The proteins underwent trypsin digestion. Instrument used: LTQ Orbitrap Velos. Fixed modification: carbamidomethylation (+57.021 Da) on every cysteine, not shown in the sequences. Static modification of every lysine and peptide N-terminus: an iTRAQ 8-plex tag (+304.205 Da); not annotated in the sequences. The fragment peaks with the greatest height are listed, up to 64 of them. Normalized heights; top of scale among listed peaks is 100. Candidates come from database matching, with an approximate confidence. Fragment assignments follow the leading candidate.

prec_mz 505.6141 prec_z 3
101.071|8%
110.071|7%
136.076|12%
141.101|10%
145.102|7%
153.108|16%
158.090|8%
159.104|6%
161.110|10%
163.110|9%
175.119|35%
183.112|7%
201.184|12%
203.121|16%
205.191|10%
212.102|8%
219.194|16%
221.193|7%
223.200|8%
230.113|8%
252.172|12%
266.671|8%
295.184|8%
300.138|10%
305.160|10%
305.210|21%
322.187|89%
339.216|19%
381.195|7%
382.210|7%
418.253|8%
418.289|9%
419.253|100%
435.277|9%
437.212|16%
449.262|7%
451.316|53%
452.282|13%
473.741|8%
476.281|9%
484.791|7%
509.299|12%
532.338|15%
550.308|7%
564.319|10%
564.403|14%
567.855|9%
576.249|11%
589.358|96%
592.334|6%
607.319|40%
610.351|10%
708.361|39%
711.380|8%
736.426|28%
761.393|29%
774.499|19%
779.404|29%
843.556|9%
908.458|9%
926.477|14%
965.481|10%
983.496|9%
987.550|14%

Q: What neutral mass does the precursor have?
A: 1513.820 Da, where the mass equals 3 times (m/z − 1.00728).

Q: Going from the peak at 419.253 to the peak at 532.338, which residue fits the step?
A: The interval measures 113.085 and matches leucine or isoleucine (L/I), residue mass 113.084.

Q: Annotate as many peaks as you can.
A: y1 = 175.12 | y2 = 322.19 | y3 = 437.21 | y4 = 550.31 | y5 = 607.32 | y6 = 708.36 | y7 = 779.40 | y8 = 926.48 | y9 = 983.50 | b1 = 419.25 | b2 = 532.34 | b3 = 589.36 | b4 = 736.43 | y1-NH3 = 158.09 | y2-NH3 = 305.16 | y7-H2O = 761.39 | y7-H2O++ = 381.20 | y8-H2O = 908.46 | y9-H2O = 965.48 | int(ATG-H2O) = 212.10 | int(ATG) = 230.11 | whole tag = 305.21

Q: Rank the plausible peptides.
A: NLGFATGLDFR (firm, 99%)

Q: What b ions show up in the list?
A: b1, b2, b3 and b4.

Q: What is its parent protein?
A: FACT complex subunit (PHATRDRAFT_18239, B7FSR1), residues 367 to 377.